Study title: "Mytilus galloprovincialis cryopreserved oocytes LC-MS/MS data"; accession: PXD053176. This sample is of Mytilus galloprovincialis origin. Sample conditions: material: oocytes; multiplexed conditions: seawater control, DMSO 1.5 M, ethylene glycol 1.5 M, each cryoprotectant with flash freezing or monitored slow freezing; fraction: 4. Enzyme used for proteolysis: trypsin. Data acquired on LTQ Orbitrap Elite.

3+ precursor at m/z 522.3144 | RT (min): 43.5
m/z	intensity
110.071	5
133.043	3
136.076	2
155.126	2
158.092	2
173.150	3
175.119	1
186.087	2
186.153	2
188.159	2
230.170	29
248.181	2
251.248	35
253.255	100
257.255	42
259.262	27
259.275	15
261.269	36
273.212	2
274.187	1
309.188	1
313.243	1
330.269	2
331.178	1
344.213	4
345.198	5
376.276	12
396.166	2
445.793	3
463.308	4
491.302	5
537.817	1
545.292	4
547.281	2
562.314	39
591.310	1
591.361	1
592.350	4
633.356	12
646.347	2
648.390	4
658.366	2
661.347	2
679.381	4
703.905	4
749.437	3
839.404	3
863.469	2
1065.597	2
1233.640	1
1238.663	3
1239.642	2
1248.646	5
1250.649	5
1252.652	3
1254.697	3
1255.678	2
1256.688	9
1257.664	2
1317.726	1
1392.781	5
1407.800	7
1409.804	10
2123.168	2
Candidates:
- [+229.1629]-DK[+229.1629]NTGQSK[+229.1629] [0.90]
Modifications: a TMT 6/10/11-plex tag on the N-terminus, a TMT 6/10/11-plex tag on K2 and a TMT 6/10/11-plex tag on K8
Molecular formula: C58[13C]12H120N15[15N]3O21
Precursor mass error: +1.6 ppm
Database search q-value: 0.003
Source protein: Eukaryotic translation initiation factor 3 subunit G (MGAL_10B086930, A0A8B6FYC3)
Protein's organism: Mytilus galloprovincialis
Order taken from the database: K2-N3
Labelled peaks: y_1 (376.28) | y_2 (463.31) | y_3 (591.36) | y_4 (648.39) | y_5 (749.44) | b_1 (345.20) | tag ion (230.17)